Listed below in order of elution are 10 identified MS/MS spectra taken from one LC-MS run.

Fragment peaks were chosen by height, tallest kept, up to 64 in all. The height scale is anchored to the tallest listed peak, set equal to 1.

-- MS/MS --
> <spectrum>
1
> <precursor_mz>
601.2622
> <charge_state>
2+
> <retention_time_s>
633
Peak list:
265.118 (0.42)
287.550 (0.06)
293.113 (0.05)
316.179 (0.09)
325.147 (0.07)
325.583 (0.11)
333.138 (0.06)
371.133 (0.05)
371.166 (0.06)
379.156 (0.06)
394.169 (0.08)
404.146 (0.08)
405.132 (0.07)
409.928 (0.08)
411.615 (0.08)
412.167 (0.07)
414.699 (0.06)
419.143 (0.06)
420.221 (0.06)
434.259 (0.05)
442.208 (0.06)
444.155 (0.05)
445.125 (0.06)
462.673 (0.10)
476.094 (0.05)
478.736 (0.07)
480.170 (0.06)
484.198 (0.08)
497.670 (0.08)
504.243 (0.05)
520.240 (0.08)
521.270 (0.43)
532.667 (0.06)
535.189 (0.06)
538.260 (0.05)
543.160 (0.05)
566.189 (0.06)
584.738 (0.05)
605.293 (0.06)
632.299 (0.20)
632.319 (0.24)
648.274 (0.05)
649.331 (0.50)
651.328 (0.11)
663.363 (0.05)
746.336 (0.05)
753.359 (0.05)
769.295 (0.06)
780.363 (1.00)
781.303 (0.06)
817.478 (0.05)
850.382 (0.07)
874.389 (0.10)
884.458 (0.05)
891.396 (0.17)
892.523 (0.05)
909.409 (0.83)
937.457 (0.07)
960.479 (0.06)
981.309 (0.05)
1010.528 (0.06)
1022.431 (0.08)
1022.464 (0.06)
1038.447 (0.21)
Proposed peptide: YEEMQTSASR
Estimated confidence: 99%
Molecular formula: C48H76N14O20S
Matched intensity: 54%
Matched peaks:
420.221: y4
521.270: y5
649.331: y6
780.363: y7
909.409: y8
1038.447: y9
293.113: b2
504.243: y5-NH3
632.299: y6-NH3
891.396: y8-H2O
404.146: b3-H2O
535.189: b4-H2O
265.118: a2

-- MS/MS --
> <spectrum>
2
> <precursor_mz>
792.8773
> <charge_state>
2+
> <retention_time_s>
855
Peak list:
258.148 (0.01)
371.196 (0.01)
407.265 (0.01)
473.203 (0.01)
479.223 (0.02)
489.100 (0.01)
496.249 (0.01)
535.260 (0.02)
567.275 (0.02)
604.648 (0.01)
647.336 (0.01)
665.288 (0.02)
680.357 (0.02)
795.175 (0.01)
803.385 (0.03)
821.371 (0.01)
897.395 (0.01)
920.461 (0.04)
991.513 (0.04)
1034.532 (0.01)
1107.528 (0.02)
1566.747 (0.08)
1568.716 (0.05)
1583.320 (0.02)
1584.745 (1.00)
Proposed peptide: RQYSANTVADC(+57.02)ATK
Estimated confidence: 90%
Molecular formula: C64H105N21O24S
Matched intensity: 78%
Matched peaks:
479.223: y4
665.288: y6
535.260: b4
920.461: b8
991.513: b9
496.249: b9²⁺
803.385: b7-H2O
1584.745: precursor

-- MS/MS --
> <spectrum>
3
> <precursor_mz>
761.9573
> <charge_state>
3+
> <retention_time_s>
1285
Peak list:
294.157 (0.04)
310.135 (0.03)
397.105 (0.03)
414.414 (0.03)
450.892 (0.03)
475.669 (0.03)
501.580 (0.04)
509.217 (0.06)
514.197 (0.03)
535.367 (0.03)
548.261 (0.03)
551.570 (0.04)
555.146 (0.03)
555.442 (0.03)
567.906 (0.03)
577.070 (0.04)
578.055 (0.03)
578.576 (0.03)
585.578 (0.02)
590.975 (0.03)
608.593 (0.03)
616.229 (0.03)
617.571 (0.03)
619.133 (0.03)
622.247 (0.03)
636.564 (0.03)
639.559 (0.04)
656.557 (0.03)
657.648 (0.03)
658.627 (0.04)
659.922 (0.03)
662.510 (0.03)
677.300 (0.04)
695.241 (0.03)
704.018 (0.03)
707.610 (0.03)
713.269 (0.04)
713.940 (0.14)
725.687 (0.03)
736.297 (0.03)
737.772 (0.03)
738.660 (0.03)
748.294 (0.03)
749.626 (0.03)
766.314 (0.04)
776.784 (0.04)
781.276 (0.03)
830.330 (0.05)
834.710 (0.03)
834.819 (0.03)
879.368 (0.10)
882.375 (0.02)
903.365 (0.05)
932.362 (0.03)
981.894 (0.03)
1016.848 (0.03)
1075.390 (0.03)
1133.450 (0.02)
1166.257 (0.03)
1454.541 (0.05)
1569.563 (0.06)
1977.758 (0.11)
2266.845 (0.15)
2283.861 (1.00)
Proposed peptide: FC(+57.02)NGHVDC(+57.02)YDHSDENC(+57.02)VR
Estimated confidence: 90%
Molecular formula: C91H130N30O34S3
Matched intensity: 44%
Matched peaks:
548.261: y4
677.300: y5
879.368: y7
1454.541: y11
1569.563: y12
834.819: y13²⁺
903.365: y14²⁺
616.229: b5
830.330: b7
776.784: y12-NH3²⁺
737.772: b12-H2O²⁺
2283.861: precursor

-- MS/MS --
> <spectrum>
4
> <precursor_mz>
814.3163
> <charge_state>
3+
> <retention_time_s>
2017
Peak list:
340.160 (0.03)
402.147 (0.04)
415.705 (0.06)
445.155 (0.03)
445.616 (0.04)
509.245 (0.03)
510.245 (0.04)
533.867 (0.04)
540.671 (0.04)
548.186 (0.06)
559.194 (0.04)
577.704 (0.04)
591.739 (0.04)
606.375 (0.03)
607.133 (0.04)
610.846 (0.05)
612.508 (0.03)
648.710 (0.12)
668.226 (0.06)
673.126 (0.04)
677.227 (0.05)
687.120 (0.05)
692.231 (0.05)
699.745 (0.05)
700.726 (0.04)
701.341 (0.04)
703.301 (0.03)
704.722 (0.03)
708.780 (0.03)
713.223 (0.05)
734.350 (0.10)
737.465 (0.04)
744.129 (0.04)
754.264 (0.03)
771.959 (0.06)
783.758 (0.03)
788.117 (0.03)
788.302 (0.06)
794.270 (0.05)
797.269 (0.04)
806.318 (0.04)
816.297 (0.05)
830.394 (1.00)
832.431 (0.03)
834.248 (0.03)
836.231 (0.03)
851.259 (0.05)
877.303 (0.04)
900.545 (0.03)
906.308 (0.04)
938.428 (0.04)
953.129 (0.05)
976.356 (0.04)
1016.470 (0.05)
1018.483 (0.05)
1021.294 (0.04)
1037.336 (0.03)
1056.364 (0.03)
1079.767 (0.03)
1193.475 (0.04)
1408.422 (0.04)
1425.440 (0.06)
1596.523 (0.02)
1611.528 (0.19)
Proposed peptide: C(+57.02)DGDKDC(+57.02)ADGSDEWPQNC(+57.02)VGR
Estimated confidence: 90%
Molecular formula: C94H141N31O40S3
Matched intensity: 47%
Matched peaks:
830.394: y7
415.705: y7²⁺
1016.470: y8
851.259: b7
1037.336: b9
648.710: b12²⁺
1425.440: b13
713.223: b13²⁺
1611.528: b14
834.248: b7-NH3
1408.422: b13-NH3
704.722: b13-NH3²⁺
797.269: b14-H2O²⁺
340.160: internal PQN

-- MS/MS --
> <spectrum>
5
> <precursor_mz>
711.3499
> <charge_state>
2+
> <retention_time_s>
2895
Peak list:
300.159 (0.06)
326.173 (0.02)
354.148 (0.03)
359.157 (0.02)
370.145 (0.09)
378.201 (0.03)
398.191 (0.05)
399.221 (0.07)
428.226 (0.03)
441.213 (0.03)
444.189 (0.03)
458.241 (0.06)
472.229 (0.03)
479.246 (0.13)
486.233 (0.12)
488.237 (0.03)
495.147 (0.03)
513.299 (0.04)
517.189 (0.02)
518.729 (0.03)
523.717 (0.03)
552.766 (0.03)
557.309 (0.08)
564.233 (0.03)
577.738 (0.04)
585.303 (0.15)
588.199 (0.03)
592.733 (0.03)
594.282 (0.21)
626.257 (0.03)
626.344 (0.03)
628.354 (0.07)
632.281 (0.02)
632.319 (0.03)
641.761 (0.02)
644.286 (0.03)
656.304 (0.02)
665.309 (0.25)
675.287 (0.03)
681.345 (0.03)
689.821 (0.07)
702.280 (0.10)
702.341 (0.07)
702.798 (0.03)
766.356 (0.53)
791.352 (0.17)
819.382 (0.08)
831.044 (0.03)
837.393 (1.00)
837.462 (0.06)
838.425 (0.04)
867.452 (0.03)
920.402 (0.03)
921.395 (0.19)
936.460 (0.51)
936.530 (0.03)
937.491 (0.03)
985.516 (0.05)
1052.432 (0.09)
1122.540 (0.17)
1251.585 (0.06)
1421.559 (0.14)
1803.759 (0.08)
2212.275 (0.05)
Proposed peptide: GLEWVATADTGSSK
Estimated confidence: 99%
Molecular formula: C61H96N16O23
Matched intensity: 58%
Matched peaks:
378.201: y4
479.246: y5
665.309: y7
766.356: y8
837.393: y9
936.460: y10
1122.540: y11
1251.585: y12
300.159: b3
486.233: b4
585.303: b5
819.382: y9-H2O
552.766: y11-H2O²⁺
458.241: a4
557.309: a5
702.341: precursor-H2O²⁺
359.157: internal ATAD

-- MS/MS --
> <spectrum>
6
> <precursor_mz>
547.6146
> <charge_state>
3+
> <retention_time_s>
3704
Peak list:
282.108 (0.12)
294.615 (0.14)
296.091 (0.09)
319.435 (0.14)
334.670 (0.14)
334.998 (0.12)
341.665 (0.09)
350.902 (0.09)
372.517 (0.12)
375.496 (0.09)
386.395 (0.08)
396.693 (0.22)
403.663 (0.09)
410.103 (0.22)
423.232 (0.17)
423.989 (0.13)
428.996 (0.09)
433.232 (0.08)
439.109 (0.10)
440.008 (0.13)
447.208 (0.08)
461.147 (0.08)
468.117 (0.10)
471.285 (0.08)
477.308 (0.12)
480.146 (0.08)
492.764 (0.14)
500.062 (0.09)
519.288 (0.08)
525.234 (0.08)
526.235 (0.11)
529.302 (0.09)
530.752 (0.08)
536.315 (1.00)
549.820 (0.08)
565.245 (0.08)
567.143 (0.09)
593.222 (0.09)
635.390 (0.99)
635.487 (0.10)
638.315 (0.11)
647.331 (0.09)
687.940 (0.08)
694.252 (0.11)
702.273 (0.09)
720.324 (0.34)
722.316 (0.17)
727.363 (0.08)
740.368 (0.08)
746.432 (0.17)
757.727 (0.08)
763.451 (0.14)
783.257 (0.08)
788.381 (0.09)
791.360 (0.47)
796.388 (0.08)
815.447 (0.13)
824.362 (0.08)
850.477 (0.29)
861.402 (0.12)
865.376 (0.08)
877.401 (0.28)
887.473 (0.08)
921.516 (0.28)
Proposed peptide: KDDM(+15.99)TLASQVLTFR
Estimated confidence: 90%
Molecular formula: C70H117N19O24S
Matched intensity: 41%
Matched peaks:
423.232: y3
536.315: y4
635.390: y5
763.451: y6
850.477: y7
921.516: y8
720.324: b6
791.360: b7
519.288: y4-NH3
746.432: y6-NH3
727.363: b7-CH4SO

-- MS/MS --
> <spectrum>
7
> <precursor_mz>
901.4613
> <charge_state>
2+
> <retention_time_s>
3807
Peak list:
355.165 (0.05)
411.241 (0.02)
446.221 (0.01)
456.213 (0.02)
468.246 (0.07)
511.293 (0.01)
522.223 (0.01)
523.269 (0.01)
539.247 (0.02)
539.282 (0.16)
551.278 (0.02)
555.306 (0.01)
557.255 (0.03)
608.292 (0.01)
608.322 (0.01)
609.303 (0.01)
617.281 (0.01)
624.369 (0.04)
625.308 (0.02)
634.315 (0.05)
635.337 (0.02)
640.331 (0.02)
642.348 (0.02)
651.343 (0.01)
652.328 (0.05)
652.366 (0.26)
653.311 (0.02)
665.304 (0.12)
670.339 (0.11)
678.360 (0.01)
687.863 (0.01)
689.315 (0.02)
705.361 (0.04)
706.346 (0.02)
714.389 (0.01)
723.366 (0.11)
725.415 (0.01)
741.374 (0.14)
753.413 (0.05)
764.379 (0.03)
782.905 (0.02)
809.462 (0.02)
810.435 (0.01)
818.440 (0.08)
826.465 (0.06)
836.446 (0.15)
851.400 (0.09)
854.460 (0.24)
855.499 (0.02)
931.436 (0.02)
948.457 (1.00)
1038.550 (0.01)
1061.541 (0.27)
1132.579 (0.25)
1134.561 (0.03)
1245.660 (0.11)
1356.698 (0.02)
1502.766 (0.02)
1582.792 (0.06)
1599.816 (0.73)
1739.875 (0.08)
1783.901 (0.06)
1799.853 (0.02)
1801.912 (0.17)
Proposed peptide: TTPEQLALPSVSC(+57.02)SVGR
Estimated confidence: 99%
Molecular formula: C75H128N22O27S
Matched intensity: 83%
Matched peaks:
665.304: y6
764.379: y7
851.400: y8
948.457: y9
1061.541: y10
1132.579: y11
1245.660: y12
1502.766: y14
1599.816: y15
557.255: b5
670.339: b6
741.374: b7
854.460: b8
1038.550: b10
931.436: y9-NH3
1356.698: y13-NH3
678.360: y13-H2O²⁺
1582.792: y15-NH3
539.247: b5-H2O
652.328: b6-H2O
653.311: b6-NH3
723.366: b7-H2O
836.446: b8-H2O
642.348: a6
826.465: a8
1801.912: precursor
468.246: internal PEQL
539.282: internal PEQLA
652.366: internal PEQLAL

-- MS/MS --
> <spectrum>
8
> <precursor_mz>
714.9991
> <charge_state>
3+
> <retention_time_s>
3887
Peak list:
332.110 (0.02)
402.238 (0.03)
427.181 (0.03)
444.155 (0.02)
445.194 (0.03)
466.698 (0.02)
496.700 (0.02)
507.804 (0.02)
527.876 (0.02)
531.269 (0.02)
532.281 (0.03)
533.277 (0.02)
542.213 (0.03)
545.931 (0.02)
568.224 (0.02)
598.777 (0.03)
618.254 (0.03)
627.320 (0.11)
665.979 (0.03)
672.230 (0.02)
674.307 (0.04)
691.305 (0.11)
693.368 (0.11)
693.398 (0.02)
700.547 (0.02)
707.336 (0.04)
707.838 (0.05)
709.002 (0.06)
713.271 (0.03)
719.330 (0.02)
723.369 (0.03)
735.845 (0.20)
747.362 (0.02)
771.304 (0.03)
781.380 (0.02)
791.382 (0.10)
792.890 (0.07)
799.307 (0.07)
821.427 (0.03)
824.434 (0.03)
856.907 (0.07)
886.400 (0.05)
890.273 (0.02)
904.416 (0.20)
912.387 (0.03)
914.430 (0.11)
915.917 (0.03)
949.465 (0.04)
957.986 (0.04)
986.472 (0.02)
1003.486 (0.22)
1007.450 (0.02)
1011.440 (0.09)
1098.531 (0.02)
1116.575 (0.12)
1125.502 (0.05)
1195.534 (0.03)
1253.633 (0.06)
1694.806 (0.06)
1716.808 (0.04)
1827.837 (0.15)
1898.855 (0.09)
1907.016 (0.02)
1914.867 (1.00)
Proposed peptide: DLSDEIGC(+57.02)HIVNVC(+57.02)EGPTK
Estimated confidence: 99%
Molecular formula: C88H143N25O33S2
Matched intensity: 65%
Matched peaks:
402.238: y4
691.305: y6
904.416: y8
1003.486: y9
1116.575: y10
1253.633: y11
627.320: y11²⁺
707.336: y12²⁺
735.845: y13²⁺
856.907: y15²⁺
1827.837: y16
914.430: y16²⁺
1914.867: y17
886.400: y8-H2O
986.472: y9-NH3
1694.806: y15-H2O
542.213: b5-H2O
709.002: precursor-H2O³⁺
332.110: internal SDE
444.155: internal C(+57.02)EGP
445.194: internal LSDE
707.838: y12²⁺ M+1

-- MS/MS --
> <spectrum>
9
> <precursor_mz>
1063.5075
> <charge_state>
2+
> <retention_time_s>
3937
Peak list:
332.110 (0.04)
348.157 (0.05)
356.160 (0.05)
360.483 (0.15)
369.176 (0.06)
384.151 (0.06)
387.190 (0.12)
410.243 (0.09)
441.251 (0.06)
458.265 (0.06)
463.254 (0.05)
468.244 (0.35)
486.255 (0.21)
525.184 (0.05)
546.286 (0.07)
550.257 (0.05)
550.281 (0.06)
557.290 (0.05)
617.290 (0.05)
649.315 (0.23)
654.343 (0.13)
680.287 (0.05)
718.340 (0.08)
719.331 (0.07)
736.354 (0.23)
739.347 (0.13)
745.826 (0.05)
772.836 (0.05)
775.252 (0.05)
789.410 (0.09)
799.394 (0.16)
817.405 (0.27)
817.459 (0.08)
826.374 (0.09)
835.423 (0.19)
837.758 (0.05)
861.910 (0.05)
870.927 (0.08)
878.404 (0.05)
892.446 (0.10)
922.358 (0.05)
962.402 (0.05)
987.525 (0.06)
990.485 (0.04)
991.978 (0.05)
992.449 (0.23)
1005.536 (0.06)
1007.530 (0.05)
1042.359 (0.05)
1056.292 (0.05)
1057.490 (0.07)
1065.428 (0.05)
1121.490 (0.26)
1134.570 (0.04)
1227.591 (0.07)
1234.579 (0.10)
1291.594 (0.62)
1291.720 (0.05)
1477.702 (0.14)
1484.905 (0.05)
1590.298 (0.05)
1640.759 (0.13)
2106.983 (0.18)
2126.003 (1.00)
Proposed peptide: ADVTVYSVGIENANM(+15.99)EELR
Estimated confidence: 99%
Molecular formula: C89H144N24O34S
Matched intensity: 67%
Matched peaks:
546.286: y4
878.404: y7
992.449: y8
1121.490: y9
1234.579: y10
1291.594: y11
1477.702: y13
739.347: y13²⁺
1640.759: y14
387.190: b4
486.255: b5
649.315: b6
736.354: b7
835.423: b8
892.446: b9
1005.536: b10
1134.570: b11
1057.490: y9-CH4SO
1227.591: y11-CH4SO
861.910: y15-NH3²⁺
369.176: b4-H2O
468.244: b5-H2O
718.340: b7-H2O
817.405: b8-H2O
987.525: b10-H2O
458.265: a5
2126.003: precursor
463.254: internal VTVY

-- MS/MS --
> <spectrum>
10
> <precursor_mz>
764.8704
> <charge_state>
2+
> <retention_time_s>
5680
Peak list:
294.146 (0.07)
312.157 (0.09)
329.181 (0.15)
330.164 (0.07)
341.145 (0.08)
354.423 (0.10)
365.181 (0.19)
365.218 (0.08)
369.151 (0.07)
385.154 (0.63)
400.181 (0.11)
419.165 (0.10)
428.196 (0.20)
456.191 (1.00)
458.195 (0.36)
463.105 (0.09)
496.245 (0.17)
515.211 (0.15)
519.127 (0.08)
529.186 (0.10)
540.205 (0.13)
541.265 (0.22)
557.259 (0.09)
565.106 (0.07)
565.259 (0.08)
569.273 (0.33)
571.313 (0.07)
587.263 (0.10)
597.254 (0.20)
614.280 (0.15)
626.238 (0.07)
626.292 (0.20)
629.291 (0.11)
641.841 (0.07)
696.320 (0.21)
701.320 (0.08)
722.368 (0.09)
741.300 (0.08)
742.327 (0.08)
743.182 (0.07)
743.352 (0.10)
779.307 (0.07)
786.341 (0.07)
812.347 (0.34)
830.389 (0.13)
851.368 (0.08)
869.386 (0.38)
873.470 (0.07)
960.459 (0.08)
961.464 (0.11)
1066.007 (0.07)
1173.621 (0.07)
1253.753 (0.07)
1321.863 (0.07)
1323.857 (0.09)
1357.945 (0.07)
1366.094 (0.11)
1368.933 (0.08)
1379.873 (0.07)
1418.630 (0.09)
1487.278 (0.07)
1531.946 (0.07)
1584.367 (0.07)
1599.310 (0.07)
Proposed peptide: (-17.03)-QLC(+57.02)ALGNEVDVQSL
Estimated confidence: 90%
Molecular formula: C64H105N17O24S
Matched intensity: 36%
Matched peaks:
960.459: y9
385.154: b3
456.191: b4
569.273: b5
626.292: b6
869.386: b8
329.181: y3-H2O
330.164: y3-NH3
851.368: b8-H2O
428.196: a4
400.181: internal GNEV

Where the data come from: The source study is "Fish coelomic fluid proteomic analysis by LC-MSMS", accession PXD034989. Proteolysis was carried out with trypsin. Recorded on timsTOF Pro.